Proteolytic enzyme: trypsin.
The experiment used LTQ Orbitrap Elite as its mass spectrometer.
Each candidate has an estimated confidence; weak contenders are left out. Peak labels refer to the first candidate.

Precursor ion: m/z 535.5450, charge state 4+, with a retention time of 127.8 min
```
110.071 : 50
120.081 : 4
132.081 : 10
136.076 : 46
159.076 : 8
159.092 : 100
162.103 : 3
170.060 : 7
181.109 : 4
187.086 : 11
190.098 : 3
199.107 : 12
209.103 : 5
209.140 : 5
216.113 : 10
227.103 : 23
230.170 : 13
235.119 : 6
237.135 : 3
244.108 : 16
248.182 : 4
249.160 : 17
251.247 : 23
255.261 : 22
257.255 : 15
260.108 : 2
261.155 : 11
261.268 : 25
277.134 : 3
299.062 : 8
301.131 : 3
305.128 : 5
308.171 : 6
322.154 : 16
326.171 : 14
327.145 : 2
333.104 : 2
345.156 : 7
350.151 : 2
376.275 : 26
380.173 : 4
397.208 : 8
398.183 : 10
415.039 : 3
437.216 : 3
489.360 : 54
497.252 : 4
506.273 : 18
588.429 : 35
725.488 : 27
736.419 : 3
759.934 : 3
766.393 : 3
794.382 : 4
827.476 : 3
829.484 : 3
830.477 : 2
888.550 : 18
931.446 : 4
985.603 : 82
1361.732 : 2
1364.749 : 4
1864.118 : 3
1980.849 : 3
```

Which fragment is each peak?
{"H immonium": 110.071, "Y immonium": 136.076, "b2": 159.076, "W immonium": 159.092, "int(AH-28)": 181.109, "int(PE-28)": 199.107, "int(AH)": 209.103, "int(HV-28)": 209.140, "int(GW-28)": 216.113, "int(PE)": 227.103, "tag ion": 230.170, "int(HP)": 235.119, "int(HV)": 237.135, "int(GW)": 244.108, "int(YH)": 301.131, "int(VAH)": 308.171, "int(WY-28)": 322.154, "int(PEV)": 326.171, "b3-18": 327.145, "b3": 345.156, "int(WY)": 350.151, "y1": 376.275, "int(PEVA)": 397.208, "int(HPY)": 398.183, "int(EVAH)": 437.216, "y2": 489.360, "int(PYHV)": 497.252, "y3": 588.429, "y4": 725.488, "y11^2+": 759.934, "y5": 888.550, "y6": 985.603}

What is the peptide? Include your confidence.
- TGWYLPEVAHPYHVLK(+229.16) (99%)

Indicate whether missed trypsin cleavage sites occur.
No missed cleavages.

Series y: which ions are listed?
y1, y2, y3, y4, y5, y6 and y11.

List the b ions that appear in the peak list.
b2 and b3.